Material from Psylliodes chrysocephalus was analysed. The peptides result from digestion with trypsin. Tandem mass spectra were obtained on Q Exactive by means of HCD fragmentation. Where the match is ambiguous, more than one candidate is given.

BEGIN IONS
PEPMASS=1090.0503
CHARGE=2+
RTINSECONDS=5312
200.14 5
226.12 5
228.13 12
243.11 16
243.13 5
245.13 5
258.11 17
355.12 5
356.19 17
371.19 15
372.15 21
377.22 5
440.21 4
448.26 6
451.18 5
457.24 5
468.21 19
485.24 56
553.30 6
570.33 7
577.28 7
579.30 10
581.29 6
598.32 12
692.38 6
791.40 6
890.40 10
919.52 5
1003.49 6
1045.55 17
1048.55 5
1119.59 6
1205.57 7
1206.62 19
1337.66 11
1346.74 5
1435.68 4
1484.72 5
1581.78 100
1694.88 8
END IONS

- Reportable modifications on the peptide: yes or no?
  None to report.

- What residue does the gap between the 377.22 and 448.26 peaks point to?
  The gap comes to 71.04. The residue that fits is alanine (A), residue mass 71.04.

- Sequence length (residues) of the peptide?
  Residues: 19.

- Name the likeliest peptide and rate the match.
  1. INQELPFMSAENLIMAMVK [99%]

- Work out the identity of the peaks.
  1581.78: y14; 485.24: b4; 372.15: int(NQE); 468.21: b4-NH3; 1206.62: y11; 356.19: b3; 258.11: int(QE); 243.11: int(NQ); 371.19: int(QEL); 598.32: b5; 228.13: b2; 1337.66: y12; 579.30: y5; 1694.88: y15; 570.33: a5; 448.26: y4; 1119.59: y10; 791.40: y14^2+; 692.38: y6; 581.29: b5-NH3; 457.24: a4; 243.13: int(EL); 1484.72: y13; 1048.55: y9; 919.52: y8; 377.22: y3; 200.14: a2; 245.13: int(PF)